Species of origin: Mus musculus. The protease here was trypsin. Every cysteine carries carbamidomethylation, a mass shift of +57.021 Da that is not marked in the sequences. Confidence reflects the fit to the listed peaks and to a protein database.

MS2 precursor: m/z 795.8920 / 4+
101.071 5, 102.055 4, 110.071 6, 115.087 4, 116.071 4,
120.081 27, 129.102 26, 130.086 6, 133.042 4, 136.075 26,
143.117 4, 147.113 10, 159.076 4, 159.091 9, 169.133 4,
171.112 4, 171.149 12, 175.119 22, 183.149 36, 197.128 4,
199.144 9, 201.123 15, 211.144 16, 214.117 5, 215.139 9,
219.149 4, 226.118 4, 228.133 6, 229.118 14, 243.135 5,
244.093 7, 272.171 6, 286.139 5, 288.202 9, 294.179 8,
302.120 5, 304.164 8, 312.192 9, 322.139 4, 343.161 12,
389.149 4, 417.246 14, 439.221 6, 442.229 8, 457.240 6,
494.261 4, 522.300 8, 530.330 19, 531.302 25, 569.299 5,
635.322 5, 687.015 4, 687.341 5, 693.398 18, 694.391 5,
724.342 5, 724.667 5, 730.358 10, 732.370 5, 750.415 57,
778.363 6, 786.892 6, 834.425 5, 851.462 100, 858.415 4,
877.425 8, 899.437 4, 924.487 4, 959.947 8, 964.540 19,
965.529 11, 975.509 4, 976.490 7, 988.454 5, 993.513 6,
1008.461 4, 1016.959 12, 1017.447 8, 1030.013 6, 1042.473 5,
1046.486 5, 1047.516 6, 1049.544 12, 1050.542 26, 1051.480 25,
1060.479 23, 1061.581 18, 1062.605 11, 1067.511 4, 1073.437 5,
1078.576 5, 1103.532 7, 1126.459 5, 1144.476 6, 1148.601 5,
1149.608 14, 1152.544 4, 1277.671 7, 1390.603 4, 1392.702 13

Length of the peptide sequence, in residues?
28 residues long.

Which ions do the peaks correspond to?
175.119 is y1+ +R, 304.164 is y2+ +E, 417.246 is y3+ +I, 530.330 is y4+ +L, 693.398 is y5+ +Y, 750.415 is y6+ +G, 851.462 is y7+ +T, 964.540 is y8+ +I, 531.302 is y9++ +P, 1067.511 is y19++, 214.117 is b2+ +VN, 457.240 is b4+ +KD, 730.358 is b6+ +CI, 877.425 is b7+ +F, 439.221 is b7++, 976.490 is b8+ +V, 1047.516 is b9+ +A, 959.947 is b16++, 988.454 is b17++ +G, 1016.959 is b18++ +G, 1060.479 is b19++ +S, 834.425 is y7-NH3+, 522.300 is y9-H2O++, 1008.461 is b18-NH3++, 1051.480 is b19-H2O++, 143.117 is internal VA-CO, 159.076 is internal TG, 171.112 is internal VA, 183.149 is internal PI-CO, 197.128 is internal IT-H2O, 211.144 is internal PI, 215.139 is internal IT, 243.135 is internal IE, 294.179 is internal PIT-H2O, 312.192 is internal PIT, 322.139 is internal TGY, 389.149 is internal DCI, 102.055 is imm E, 120.081 is imm F, 133.042 is imm C(cam), 136.075 is imm Y, 159.091 is imm W

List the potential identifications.
VNKDCIFVAWDRPDSDGGSPITGYLIER, 99%